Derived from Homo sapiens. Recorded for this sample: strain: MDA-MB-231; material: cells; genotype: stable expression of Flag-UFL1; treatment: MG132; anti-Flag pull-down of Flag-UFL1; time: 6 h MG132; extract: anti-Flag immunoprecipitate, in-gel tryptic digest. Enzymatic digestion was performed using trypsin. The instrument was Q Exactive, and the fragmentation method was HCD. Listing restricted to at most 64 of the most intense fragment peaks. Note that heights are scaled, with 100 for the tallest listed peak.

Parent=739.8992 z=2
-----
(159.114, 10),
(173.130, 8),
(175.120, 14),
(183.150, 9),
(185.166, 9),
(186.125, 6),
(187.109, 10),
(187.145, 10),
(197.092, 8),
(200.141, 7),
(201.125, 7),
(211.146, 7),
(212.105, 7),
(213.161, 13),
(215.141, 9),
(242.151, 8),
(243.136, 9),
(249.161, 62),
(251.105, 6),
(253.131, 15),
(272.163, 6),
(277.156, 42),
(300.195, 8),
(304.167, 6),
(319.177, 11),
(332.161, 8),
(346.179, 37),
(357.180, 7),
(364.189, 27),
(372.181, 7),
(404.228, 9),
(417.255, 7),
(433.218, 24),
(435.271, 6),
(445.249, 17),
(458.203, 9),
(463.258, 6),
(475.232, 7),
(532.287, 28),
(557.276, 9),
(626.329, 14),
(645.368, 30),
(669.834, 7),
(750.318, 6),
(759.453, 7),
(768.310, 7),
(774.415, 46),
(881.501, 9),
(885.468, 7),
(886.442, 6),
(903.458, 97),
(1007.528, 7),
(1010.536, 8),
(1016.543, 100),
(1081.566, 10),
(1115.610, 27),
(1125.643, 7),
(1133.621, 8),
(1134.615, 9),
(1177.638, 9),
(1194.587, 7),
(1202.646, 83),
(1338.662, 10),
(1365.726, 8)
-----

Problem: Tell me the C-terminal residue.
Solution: Arginine, i.e. R.

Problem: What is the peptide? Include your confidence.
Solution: LYSVLEELVNSGR
Est. probability: 99%

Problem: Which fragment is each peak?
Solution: internal SV-CO = 159.114, y1 = 175.120, internal VL-CO = 185.166, internal SV = 187.109, internal VL = 213.161, internal LE-CO = 215.141, internal LE = 243.136, a2 = 249.161, internal YS = 251.105, b2 = 277.156, internal SVL = 300.195, y3 = 319.177, b3-H2O = 346.179, b3 = 364.189, internal LEE = 372.181, y4 = 433.218, b4-H2O = 445.249, b4 = 463.258, y5 = 532.287, y6 = 645.368, y7 = 774.415, y8 = 903.458, y9 = 1016.543, y10 = 1115.610, y11 = 1202.646

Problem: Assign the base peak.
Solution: That's y9 at m/z 1016.543, in other words the last 9 residues (LEELVNSGR), charge 1+.

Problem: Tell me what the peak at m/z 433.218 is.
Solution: It is y4 at m/z 433.218: the last 4 residues (NSGR), charge 1+.

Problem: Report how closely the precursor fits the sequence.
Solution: By calculation the m/z is 739.8961, which means an error of +4.2 ppm.

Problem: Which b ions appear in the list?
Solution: b2, b3 and b4.